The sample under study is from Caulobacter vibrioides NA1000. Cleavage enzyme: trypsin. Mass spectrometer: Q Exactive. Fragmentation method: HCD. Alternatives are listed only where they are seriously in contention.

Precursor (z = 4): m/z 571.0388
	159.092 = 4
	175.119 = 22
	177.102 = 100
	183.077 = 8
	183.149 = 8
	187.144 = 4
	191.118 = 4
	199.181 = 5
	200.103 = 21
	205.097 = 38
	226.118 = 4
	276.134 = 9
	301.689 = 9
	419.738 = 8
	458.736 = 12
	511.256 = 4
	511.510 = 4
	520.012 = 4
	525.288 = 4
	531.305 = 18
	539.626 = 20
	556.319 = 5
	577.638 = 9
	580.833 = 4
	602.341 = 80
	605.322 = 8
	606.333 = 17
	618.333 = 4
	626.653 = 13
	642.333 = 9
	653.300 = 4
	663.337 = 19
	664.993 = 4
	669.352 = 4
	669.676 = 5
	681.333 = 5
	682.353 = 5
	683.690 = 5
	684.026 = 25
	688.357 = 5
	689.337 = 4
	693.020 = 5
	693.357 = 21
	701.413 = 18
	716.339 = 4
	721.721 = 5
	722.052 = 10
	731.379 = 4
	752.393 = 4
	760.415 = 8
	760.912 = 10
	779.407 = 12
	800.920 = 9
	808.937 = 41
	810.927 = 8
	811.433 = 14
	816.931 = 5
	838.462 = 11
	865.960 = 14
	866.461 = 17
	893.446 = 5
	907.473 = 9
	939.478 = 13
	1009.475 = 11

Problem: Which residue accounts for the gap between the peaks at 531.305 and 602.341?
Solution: Delta = 71.036; match: alanine (A) (residue mass 71.037).

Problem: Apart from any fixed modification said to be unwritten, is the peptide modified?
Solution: Yes - oxidation on M5.

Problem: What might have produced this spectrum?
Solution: GFAQM(+15.99)NPPIREADHVAGIWR
Match probability: 0.99
Lower-ranked matches: none

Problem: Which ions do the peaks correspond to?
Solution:
  159.092 imm. W
  175.119 y(1)
  177.102 a(2)
  200.103 int(AQ)
  205.097 b(2)
  276.134 b(3)
  419.738 y(7)(2+)
  520.012 y(18)(4+)
  531.305 y(4)
  539.626 y(14)(3+)
  577.638 y(15)(3+)
  602.341 y(5)
  626.653 y(16)(3+)
  682.353 int(PIREAD)
  693.020 y(18)(3+)
  701.413 y(6)
  760.415 y(13)(2+)
  760.912 y(13)(2+)+i
  808.937 y(14)(2+)
  838.462 y(7)
  865.960 y(15)(2+)
  866.461 y(15)(2+)+i
  907.473 y(16)-CH4SO(2+)
  939.478 y(16)(2+)